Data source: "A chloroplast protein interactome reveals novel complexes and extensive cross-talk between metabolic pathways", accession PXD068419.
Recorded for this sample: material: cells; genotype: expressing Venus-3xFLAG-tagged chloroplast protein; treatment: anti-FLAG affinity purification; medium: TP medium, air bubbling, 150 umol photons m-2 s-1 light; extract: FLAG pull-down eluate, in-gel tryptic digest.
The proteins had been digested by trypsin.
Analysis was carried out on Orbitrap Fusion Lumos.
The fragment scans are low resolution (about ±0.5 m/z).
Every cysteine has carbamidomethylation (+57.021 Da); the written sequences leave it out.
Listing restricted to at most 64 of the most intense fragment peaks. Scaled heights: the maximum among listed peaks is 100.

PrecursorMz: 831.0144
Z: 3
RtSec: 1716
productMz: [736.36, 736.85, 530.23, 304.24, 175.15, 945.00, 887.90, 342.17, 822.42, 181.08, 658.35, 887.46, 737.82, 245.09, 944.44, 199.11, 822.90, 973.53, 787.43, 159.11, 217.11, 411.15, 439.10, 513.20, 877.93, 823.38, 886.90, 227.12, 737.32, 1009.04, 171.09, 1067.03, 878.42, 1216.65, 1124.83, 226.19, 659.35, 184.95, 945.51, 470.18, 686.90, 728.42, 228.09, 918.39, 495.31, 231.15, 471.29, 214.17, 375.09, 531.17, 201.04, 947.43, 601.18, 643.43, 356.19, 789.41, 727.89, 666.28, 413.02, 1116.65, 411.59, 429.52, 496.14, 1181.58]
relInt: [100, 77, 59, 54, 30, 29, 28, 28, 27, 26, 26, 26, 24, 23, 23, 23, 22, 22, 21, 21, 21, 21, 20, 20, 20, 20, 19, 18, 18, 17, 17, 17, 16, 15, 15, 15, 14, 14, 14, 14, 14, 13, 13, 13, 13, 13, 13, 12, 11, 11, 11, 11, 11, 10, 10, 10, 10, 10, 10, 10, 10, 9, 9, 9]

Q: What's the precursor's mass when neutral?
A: 2490.021 Da, i.e. (m/z − 1.00728) × 3.

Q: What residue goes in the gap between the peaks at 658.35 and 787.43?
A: Delta = 129.08; match: glutamate (E) (residue mass 129.04).

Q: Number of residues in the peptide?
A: 20 residues.

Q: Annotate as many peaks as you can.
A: imm W 159.11, y(1) 175.15, a(2) or y(3)(2+) 217.11, b(2)-H2O 227.12, b(2) 245.09, y(2) 304.24, y(4) 530.23, y(4)+i 531.17, y(5) 658.35, y(5)+i 659.35, y(10)(2+) 686.90, y(11)(2+) 736.36, y(6) 787.43, y(13)(2+) 822.42, y(14)(2+) 886.90, y(15)(2+) 944.44, y(7) 973.53, y(16)(2+) 1009.04, y(19)(2+) 1181.58, y(9) 1216.65

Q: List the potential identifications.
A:
1. EDDDEDEGDVRGWWEKPEER (prob. 0.99)

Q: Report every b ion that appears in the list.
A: b2.